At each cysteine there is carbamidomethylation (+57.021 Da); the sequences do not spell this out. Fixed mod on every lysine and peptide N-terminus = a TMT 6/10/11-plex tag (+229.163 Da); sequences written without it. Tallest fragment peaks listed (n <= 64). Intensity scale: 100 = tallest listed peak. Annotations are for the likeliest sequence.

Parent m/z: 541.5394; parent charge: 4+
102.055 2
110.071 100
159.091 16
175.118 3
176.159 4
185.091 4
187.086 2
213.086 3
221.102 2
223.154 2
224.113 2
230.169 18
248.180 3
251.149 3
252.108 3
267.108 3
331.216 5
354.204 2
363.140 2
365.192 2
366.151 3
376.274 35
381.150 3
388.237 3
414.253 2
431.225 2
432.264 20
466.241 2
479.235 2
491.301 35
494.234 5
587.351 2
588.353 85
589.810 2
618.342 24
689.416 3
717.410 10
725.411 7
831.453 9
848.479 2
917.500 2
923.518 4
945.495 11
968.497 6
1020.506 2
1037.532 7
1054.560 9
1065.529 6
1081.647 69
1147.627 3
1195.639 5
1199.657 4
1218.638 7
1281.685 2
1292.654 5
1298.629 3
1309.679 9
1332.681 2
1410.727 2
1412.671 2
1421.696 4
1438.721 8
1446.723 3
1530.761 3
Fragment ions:
y1 +K	376.274
y2 +D	491.301
y3 +P	588.353
y4 +H	725.411
y6 +NE	968.497
y8 +HL	1218.638
y9 +N	1332.681
y10 +N	1446.723
b1 +T	331.216
b2 +T	432.264
b3 +W	618.342
b4 +V	717.410
b5 +N	831.453
b6 +N	945.495
b8 +HL	1195.639
b9 +N	1309.679
b10 +E	1438.721
y4-H2O++	354.204
b2-H2O	414.253
b7-NH3	1065.529
b8-NH3++	589.810
b9-NH3	1292.654
b10-NH3	1421.696
a4	689.416
a6	917.500
a9	1281.685
a10	1410.727
internal PD-CO	185.091
internal PD	213.086
internal HL-CO	223.154
internal NH-CO	224.113
internal HL	251.149
internal NH	252.108
internal EH	267.108
internal NEH-H2O	363.140
internal NHL	365.192
internal NNH	366.151
internal NEH	381.150
internal NNHL	479.235
internal HLNE	494.234
E immonium	102.055
H immonium	110.071
W immonium	159.091
whole tag	230.169
Hits:
1) TTWVNNHLNEHPDK, near certain, 99%
Molecular formula: C90[13C]8H149N25[15N]2O28; Monoisotopic mass: 2162.1274 Da; Measured neutral mass: 2162.128 Da

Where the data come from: In terms of species, the sample is from Nematostella vectensis. Proteins were cut into peptides with trypsin. What were the spectra measured on? Q Exactive.